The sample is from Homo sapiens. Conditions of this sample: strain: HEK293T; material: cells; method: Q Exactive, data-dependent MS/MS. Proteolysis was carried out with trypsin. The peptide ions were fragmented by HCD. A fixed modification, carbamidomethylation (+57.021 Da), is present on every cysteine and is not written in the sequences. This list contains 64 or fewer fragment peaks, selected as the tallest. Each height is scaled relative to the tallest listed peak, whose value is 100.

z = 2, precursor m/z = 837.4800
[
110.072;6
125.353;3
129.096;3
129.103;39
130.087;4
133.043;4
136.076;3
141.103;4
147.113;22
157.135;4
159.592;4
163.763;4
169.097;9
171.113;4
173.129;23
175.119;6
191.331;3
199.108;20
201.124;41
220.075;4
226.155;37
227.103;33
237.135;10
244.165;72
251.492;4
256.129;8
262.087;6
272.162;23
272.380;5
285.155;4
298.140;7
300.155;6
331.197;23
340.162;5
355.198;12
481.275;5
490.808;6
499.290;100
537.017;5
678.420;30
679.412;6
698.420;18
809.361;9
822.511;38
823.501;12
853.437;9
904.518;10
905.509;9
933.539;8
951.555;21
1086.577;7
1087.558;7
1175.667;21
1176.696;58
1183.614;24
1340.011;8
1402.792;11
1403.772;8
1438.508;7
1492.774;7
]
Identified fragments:
147.11 → y1 +K
244.17 → y2 +P
331.20 → y3 +S
499.29 → y5 +PA
822.51 → y8 +PLI
951.56 → y9 +E
1176.70 → y11 +PK
1402.79 → y13 +PE
201.12 → b2 +SL
272.16 → b3 +A
1175.67 → b11
129.10 → y1-H2O
130.09 → y1-NH3
226.16 → y2-H2O
481.28 → y5-H2O
933.54 → y9-H2O
173.13 → a2
141.10 → int AP-CO
169.10 → int AP
199.11 → int PE-CO
227.10 → int PE
256.13 → int PAS
298.14 → int APE
355.20 → int EPK
678.42 → int PKEPLI
Best match: SLAPEPKEPLIPASPK
ID confidence: 99%
Alternative assignments: none found
Modified residues: none
Chemical formula: C77H128N18O23
Calculated mass: 1672.9400 Da
Precursor mass error: +3.3 ppm
Source protein: FH1/FH2 domain-containing protein 1 (FHOD1, Q9Y613)
Organism: Homo sapiens